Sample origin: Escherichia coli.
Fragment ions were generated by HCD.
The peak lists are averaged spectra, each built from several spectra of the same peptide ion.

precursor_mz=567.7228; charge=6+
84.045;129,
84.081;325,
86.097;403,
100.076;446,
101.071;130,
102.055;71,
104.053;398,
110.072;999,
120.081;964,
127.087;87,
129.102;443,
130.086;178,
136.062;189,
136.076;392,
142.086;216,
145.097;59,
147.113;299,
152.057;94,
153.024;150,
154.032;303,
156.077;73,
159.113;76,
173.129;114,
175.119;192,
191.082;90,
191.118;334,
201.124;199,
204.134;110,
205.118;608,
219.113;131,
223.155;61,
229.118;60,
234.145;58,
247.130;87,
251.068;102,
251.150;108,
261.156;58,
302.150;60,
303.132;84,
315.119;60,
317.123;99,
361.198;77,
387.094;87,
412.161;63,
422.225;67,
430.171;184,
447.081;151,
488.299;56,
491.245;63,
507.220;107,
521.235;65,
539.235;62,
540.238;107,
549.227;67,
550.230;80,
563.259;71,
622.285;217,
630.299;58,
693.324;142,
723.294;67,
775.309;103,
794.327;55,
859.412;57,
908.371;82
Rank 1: unidentified